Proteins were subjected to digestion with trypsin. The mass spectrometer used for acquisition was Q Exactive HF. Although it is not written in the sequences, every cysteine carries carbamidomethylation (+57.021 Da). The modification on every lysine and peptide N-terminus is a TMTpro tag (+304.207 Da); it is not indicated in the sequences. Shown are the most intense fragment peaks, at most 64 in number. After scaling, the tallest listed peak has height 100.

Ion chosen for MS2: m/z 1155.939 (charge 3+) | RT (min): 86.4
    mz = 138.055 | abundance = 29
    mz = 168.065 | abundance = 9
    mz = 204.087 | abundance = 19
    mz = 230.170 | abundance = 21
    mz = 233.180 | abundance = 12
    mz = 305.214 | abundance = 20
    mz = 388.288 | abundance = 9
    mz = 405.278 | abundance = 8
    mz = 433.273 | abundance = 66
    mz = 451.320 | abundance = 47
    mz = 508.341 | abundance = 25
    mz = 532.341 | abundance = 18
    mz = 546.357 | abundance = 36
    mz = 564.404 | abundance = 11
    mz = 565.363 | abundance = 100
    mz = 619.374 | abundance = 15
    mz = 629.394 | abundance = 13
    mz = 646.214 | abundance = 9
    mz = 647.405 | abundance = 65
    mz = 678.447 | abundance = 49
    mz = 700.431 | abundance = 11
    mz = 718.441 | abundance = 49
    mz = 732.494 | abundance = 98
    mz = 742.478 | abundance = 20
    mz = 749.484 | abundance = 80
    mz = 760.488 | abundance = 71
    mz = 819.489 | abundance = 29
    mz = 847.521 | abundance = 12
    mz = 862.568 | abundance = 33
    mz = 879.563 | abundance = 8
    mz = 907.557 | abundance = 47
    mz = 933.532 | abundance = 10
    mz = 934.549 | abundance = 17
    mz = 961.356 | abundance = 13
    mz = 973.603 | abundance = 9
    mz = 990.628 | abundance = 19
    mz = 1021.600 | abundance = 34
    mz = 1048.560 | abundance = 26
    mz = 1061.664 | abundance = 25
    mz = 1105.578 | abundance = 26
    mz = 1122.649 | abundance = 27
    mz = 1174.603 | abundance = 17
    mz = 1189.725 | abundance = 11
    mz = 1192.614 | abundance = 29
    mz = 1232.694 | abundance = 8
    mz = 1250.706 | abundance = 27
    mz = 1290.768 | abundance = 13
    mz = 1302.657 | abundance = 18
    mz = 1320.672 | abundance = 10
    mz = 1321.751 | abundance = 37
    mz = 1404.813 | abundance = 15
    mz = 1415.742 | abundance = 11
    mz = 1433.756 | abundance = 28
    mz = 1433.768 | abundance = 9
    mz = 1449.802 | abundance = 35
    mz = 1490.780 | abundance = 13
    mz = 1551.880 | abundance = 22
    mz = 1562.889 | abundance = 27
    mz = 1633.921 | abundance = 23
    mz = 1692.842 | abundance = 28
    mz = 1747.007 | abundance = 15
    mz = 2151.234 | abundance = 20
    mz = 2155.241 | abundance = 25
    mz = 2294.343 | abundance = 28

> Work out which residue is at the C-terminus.
K, lysine.

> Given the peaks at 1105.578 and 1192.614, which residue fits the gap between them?
Peak-to-peak difference 87.036; matches serine (S), residue mass 87.032.

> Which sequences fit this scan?
QVSVTNDGSQLGALVPSECGDLSDPALK (99%)

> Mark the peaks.
732.49 -> y4; 433.27 -> b1; 718.44 -> b4; 451.32 -> y1; 819.49 -> b5; 1192.61 -> b9; 1692.84 -> y13; 1433.76 -> b11; 1105.58 -> b8; 1048.56 -> b7; 305.21 -> tag ion; 1302.66 -> b10-H2O; 532.34 -> b2; 934.55 -> y6; 1174.60 -> b9-H2O; 619.37 -> b3; 1490.78 -> b12; 847.52 -> y5; 700.43 -> b4-H2O; 564.40 -> y2; 1415.74 -> b11-H2O; 1320.67 -> b10; 933.53 -> b6; 646.21 -> internal PSECGD; 405.28 -> a1

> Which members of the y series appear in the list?
y1, y2, y4, y5, y6 and y13.

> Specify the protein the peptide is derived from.
IQ motif and SEC7 domain-containing protein 1 (Iqsec1, A0A0G2JUG7), residues 196 to 223.

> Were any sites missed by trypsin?
Zero missed sites.

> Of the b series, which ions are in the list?
b1, b2, b3, b4, b5, b6, b7, b8, b9, b10, b11 and b12.